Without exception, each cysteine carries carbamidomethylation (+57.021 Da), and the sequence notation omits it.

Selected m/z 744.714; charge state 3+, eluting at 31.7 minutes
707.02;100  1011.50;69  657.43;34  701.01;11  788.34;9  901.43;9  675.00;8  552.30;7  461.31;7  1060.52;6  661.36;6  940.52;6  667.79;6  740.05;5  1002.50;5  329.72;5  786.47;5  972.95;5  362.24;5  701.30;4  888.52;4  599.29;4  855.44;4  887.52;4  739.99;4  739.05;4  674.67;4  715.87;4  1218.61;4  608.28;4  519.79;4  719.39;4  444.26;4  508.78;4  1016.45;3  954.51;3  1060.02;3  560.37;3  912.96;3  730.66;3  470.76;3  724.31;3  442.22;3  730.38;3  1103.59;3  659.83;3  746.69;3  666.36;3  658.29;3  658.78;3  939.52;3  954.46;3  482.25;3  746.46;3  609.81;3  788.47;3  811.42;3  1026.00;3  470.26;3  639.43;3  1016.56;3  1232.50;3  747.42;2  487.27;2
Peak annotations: 362.24 y3 | 461.31 y4 | 560.37 y5 | 657.43 y6 | 786.47 y7 | 887.52 y8 | 444.26 y8++ | 1016.56 y9 | 508.78 y9++ | 1103.59 y10 | 552.30 y10++ | 1218.61 y11 | 609.81 y11++ | 666.36 y12++ | 1011.50 y18++ | 674.67 y18+++ | 1060.02 y19++ | 707.02 y19+++ | 901.43 b8 | 639.43 y6-H2O | 954.46 y17-NH3++ | 1002.50 y18-H2O++ | 739.05 parent-NH3+++ | 675.00 y18+++ iso1 | 888.52 y8 iso1 | 1060.52 y19++ iso1
Candidate: IPPTDFTEIDSETEPVVSKK
Assignment confidence: 99%
Modifications: none
Molecular formula: C99H158N22O36
Theoretical neutral mass: 2231.1209 Da
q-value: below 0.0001

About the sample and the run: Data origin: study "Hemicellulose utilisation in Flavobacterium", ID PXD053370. The sample material stems from Flavobacterium sp. F52. Cultures harvested at mid-late growth, lysed by boiling in LDS buffer, single SDS-PAGE gel band excised, reduced/alkylated, trypsin digested; nanoLC-ESI-MS/MS on Orbitrap Fusion, 60 min gradient, 25 cm column; MaxQuant LFQ. The sample: strain: DSM2064 (UW101); material: whole cells; medium: minimal A medium with xyloglucan. The protease here was trypsin. Spectrometer: Orbitrap Fusion.